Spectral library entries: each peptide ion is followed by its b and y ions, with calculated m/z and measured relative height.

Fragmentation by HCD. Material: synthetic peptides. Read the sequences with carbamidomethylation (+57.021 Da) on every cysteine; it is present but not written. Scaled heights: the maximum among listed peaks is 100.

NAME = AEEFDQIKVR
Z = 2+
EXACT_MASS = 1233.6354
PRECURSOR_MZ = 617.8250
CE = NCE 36
mass | Rel. Int. | Ion
175.119 | 45 | y1
201.087 | 100 | b2
274.187 | 24 | y2
322.216 | 4 | y5 2+
330.130 | 22 | b3
379.730 | 13 | y6 2+
402.282 | 45 | y3
453.264 | 23 | y7 2+
515.366 | 36 | y4
517.785 | 12 | y8 2+
582.306 | 3 | y9 2+
592.225 | 3 | b5
643.425 | 61 | y5
720.284 | 3 | b6
758.452 | 87 | y6
905.520 | 80 | y7
1034.563 | 74 | y8

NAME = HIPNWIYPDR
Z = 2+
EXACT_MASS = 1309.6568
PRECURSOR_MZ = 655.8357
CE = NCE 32
mass | Rel. Int. | Ion
175.119 | 13 | y1
251.150 | 44 | b2
387.199 | 5 | y3
511.266 | 2 | b8 2+
530.764 | 3 | y8 2+
550.262 | 4 | y4
663.346 | 3 | y5
849.425 | 6 | y6
963.468 | 3 | y7
1060.521 | 100 | y8
1173.605 | 2 | y9

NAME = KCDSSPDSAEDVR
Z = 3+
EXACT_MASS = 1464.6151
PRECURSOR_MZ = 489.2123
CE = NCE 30
mass | Rel. Int. | Ion
175.119 | 16 | y1
259.632 | 1 | y4 2+
274.187 | 99 | y2
289.133 | 4 | b2
289.616 | 1 | b5 2+
295.151 | 6 | y5 2+
338.142 | 1 | b6 2+
338.667 | 6 | y6 2+
389.214 | 39 | y3
395.655 | 3 | b7 2+
404.160 | 7 | b3
439.171 | 8 | b8 2+
444.707 | 45 | y8 2+
474.690 | 2 | b9 2+
491.192 | 10 | b4
518.257 | 99 | y4
578.224 | 100 | b5
589.294 | 45 | y5
675.277 | 2 | b6
676.326 | 64 | y6
790.304 | 36 | b7
791.353 | 34 | y7
877.336 | 10 | b8
888.406 | 6 | y8
948.373 | 4 | b9

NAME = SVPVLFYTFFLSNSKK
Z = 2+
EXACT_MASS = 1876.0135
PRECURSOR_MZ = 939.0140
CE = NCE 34
mass | Rel. Int. | Ion
147.113 | 16 | y1
187.108 | 16 | b2
284.160 | 27 | b3
362.240 | 13 | y3
383.229 | 15 | b4
476.283 | 19 | y4
563.315 | 37 | y5
676.399 | 35 | y6
747.903 | 18 | y12 2+
823.467 | 34 | y7
845.964 | 33 | y14 2+
970.536 | 53 | y8
1071.583 | 75 | y9
1234.647 | 86 | y10
1381.715 | 100 | y11
1494.799 | 43 | y12

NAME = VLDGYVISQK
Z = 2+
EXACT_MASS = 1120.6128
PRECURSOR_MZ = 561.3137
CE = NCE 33
mass | Rel. Int. | Ion
147.113 | 48 | y1
213.160 | 3 | b2
328.187 | 5 | b3
385.208 | 3 | b4
475.287 | 8 | y4
548.271 | 4 | b5
647.340 | 13 | b6
760.424 | 3 | b7
794.441 | 100 | y7
847.456 | 2 | b8
909.468 | 2 | y8

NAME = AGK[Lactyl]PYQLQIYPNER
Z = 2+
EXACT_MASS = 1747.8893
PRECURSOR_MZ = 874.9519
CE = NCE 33
mass | Rel. Int. | Ion
129.066 | 5 | b2
175.119 | 15 | y1
304.162 | 2 | y2
329.182 | 65 | b3
418.204 | 3 | y3
426.235 | 4 | b4
515.257 | 70 | y4
589.298 | 4 | b5
678.321 | 59 | y5
710.865 | 6 | y11 2+
717.357 | 4 | b6
791.405 | 35 | y6
810.923 | 3 | y12 2+
830.441 | 5 | b7
919.463 | 53 | y7
958.499 | 2 | b8
1032.547 | 53 | y8
1160.606 | 31 | y9
1323.669 | 18 | y10
1331.699 | 1 | b11
1420.722 | 100 | y11

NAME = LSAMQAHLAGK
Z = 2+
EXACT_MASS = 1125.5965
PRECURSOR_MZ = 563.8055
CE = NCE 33
mass | Rel. Int. | Ion
147.113 | 48 | y1
201.123 | 60 | b2
204.134 | 44 | y2
275.171 | 51 | y3
428.229 | 51 | y8 2+
463.747 | 41 | y9 2+
507.263 | 41 | y10 2+
525.314 | 31 | y5
596.352 | 100 | y6
724.410 | 71 | y7
739.356 | 41 | b7
855.451 | 63 | y8
926.488 | 79 | y9
1013.520 | 88 | y10

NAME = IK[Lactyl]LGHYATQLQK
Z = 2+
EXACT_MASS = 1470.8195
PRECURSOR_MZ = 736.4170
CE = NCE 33
mass | Rel. Int. | Ion
147.113 | 61 | y1
275.171 | 23 | y2
314.207 | 100 | b2
388.255 | 23 | y3
392.721 | 3 | b6 2+
426.235 | 2 | y7 2+
427.292 | 19 | b3
428.240 | 7 | b7 2+
478.764 | 5 | b8 2+
484.313 | 7 | b4
494.764 | 14 | y8 2+
516.314 | 12 | y4
523.275 | 8 | y9 2+
542.793 | 20 | b9 2+
579.817 | 24 | y10 2+
599.335 | 18 | b10 2+
617.362 | 21 | y5
621.372 | 27 | b5
663.364 | 2 | b11 2+
679.875 | 54 | y11 2+
688.399 | 33 | y6
784.435 | 25 | b6
851.462 | 50 | y7
855.472 | 21 | b7
956.520 | 16 | b8
988.521 | 25 | y8
1045.542 | 80 | y9
1158.627 | 89 | y10
1197.663 | 36 | b10
1325.721 | 12 | b11
1358.743 | 5 | y11